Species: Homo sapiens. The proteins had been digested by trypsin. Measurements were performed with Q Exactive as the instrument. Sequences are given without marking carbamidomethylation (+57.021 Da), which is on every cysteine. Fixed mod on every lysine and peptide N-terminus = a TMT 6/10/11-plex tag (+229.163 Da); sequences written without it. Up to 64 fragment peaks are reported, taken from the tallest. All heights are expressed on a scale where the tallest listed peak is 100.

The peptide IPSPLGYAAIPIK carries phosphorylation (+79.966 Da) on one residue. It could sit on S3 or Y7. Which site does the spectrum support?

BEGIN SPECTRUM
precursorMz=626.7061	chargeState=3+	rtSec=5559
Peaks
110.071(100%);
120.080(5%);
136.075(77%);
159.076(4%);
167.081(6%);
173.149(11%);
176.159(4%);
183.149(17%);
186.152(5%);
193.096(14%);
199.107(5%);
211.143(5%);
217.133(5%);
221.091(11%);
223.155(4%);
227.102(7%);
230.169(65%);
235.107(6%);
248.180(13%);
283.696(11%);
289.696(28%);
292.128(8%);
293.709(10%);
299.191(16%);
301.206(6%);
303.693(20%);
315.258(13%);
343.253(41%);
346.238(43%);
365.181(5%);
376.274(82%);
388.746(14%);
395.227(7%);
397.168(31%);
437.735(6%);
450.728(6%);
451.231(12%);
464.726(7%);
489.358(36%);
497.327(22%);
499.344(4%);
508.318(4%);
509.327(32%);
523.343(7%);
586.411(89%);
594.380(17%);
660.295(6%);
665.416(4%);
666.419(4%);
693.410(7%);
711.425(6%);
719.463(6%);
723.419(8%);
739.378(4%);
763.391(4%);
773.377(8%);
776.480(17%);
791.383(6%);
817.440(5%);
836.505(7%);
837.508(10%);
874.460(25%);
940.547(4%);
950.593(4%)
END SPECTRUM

S3 bears the modification, and the peptide is IPS(+79.97)PLGYAAIPIK. With the modification on S3 there is a fit to b5 at 817.440 and b6 at 874.460; with it on Y7 there is not.

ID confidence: probable, 90%
Peaks accounted for: 586.411 y3; 376.274 y1; 136.075 immonium Y; 230.169 tag ion; 343.253 b1; 489.358 y2; 509.327 b3-H3PO4; 874.460 b6; 776.480 b6-H3PO4; 183.149 PL-CO internal; 193.096 GY-CO internal; 315.258 a1; 221.091 GY internal; 293.709 y3^2; 292.128 GYA internal; 235.107 YA internal; 719.463 b5-H3PO4; 817.440 b5; 211.143 PL internal